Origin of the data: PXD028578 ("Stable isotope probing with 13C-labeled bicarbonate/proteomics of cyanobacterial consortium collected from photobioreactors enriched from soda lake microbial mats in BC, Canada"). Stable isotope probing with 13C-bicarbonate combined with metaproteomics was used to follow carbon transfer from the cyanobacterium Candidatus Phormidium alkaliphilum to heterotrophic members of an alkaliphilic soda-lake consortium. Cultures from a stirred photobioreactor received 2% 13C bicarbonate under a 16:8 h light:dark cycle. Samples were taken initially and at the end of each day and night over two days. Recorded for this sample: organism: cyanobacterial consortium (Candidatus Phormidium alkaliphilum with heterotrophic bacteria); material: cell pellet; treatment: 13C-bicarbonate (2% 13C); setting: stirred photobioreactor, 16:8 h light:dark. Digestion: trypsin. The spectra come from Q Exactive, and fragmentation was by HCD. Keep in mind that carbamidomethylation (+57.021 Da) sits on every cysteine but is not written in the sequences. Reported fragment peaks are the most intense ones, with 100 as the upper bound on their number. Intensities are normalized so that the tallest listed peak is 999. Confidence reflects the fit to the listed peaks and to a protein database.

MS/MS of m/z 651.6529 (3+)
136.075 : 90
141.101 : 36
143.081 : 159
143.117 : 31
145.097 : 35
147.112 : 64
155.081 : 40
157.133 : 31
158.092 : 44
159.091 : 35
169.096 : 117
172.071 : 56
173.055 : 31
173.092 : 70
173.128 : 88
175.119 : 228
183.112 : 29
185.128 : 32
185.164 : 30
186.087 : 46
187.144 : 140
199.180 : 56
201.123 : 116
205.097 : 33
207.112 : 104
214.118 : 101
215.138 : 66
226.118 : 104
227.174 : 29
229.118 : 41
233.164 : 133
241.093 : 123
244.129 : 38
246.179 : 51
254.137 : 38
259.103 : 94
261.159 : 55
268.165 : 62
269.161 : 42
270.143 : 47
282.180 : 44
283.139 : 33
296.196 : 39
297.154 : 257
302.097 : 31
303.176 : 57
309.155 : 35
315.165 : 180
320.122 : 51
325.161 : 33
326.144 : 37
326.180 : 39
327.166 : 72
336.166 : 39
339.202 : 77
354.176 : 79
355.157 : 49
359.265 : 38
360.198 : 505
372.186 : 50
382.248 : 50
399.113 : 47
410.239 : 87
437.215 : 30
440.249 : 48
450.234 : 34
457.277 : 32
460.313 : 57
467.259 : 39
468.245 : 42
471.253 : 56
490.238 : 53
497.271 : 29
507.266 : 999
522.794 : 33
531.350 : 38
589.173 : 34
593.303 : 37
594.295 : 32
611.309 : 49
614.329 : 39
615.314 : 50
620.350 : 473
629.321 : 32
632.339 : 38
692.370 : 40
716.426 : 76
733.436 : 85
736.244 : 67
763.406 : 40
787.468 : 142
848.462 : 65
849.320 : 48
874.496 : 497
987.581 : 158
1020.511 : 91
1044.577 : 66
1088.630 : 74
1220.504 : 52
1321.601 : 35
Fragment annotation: 175.119 [y1 +R], 303.176 [y2 +Q], 360.198 [y3 +G], 507.266 [y4 +F], 254.137 [y4 2+], 620.350 [y5 +L], 733.436 [y6 +L], 848.462 [y7 +D], 1020.511 [y9 +GN(+0.98)], 1321.601 [y12 +GDE], 172.071 [b2 +GN], 259.103 [b3 +S], 372.186 [b4 +L], 632.339 [b6 +LF], 1220.504 [b12], 158.092 [y1-NH3], 490.238 [y4-NH3], 241.093 [b3-H2O], 354.176 [b4-H2O], 355.157 [b4-NH3], 467.259 [b5-H2O], 468.245 [b5-NH3], 614.329 [b6-H2O], 615.314 [b6-NH3], 297.154 [internal NSL-H2O], 302.097 [internal GDE], 315.165 [internal NSL], 320.122 [internal FGD]
Proposed peptides:
- GNSLLFGDEGN(+0.98)DLLFGQR: 0.95
Elemental formula: C85H129N23O30
Precursor error: +4.8 ppm
Observed mass: 1951.937 Da